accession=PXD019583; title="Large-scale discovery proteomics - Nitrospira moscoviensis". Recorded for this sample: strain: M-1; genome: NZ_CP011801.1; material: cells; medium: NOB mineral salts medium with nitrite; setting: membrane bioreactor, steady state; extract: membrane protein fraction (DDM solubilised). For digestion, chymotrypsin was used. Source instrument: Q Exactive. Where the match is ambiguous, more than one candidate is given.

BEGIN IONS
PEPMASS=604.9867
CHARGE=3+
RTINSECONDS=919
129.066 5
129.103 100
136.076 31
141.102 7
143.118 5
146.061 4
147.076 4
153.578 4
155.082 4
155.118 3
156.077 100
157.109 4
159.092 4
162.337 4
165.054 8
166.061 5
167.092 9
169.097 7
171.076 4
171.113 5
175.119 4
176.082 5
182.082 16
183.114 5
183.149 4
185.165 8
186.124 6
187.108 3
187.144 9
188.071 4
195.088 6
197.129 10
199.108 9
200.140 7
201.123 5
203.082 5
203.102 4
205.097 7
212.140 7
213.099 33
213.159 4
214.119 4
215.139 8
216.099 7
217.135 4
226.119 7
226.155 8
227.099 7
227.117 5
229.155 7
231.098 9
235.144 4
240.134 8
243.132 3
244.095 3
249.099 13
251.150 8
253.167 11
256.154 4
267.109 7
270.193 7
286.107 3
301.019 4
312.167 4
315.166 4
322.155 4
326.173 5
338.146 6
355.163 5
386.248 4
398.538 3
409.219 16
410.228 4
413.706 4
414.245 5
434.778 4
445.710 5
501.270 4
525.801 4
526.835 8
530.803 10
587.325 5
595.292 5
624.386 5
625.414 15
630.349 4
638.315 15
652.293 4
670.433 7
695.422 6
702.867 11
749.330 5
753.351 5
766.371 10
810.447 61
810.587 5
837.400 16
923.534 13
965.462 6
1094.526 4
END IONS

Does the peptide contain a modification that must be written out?
None.

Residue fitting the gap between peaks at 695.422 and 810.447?
The spacing comes out at 115.025. That corresponds to aspartate (D), residue mass 115.027.

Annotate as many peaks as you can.
156.077: y1 +H, 213.099: y2 +G, 312.167: y3 +V, 409.219: y4 +P, 753.351: y7 +TNE, 445.710: y8^2 +H, 595.292: y11^2 +ADI, 270.193: b2 +IR, 414.245: b4 +SG, 256.154: b5^2 +P, 624.386: b6 +I, 695.422: b7 +A, 810.447: b8 +D, 923.534: b9 +I, 530.803: b10^2 +H, 702.867: b13^2 +TNE, 195.088: y2-H2O, 253.167: b2-NH3, 326.173: EPV internal

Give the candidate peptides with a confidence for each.
IRSGPIADIHTNEPVGH
Confidence: very strong

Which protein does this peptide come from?
Plastocyanin-like domain-containing protein (NITMOv2_3660, A0A0K2GHG0), residues 982 to 998.

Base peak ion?
mz=156.077; ion=y1; description=the last residue (H), charge 1+

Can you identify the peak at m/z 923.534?
You are looking at b9 at m/z 923.534, which corresponds to the first 9 residues (IRSGPIADI), charge 1+.